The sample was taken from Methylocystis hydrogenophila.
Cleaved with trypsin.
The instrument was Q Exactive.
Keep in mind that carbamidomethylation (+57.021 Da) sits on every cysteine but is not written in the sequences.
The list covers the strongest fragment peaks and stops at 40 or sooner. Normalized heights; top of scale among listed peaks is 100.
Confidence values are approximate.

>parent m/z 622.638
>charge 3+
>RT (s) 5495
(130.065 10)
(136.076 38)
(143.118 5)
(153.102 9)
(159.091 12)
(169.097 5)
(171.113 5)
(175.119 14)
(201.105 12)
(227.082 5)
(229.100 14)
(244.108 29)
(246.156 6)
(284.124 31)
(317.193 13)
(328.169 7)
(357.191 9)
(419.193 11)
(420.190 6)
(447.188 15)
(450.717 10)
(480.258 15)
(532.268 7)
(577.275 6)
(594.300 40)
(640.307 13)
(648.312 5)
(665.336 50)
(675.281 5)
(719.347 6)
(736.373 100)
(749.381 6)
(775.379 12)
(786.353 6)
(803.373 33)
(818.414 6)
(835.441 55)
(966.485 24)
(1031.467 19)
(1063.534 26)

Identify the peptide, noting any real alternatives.
WGLPADYPMVAANYAAR (99%)

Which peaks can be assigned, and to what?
[(136.08, "imm. Y"), (143.12, "internal-GL-CO"), (159.09, "imm. W"), (169.10, "internal-PA"), (171.11, "internal-GL"), (175.12, "y1"), (201.11, "internal-PM-CO"), (229.10, "internal-PM"), (244.11, "b2"), (246.16, "y2"), (284.12, "internal-PAD"), (317.19, "y3"), (328.17, "internal-PMV"), (357.19, "b3"), (420.19, "internal-AANY"), (447.19, "internal-PADY"), (480.26, "y4"), (532.27, "y10^2+"), (577.28, "y5-NH3"), (594.30, "y5"), (640.31, "b6"), (648.31, "y6-NH3"), (665.34, "y6"), (675.28, "internal-PADYPM"), (719.35, "y7-NH3"), (736.37, "y7"), (775.38, "a7"), (803.37, "b7"), (818.41, "y8-NH3"), (835.44, "y8"), (966.49, "y9"), (1031.47, "b9"), (1063.53, "y10")]

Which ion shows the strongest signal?
mz=736.373; ion=y7; description=the last 7 residues (AANYAAR), charge 1+

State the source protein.
MucR family transcriptional regulator (F7D13_07190, A0ABX6EGM2, Methylocystis rosea), residues 106 to 122; number of other genes with the same peptide: 1.

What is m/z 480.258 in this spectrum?
The ion at m/z 480.258 is y4, corresponding to the last 4 residues (YAAR), charge 1+.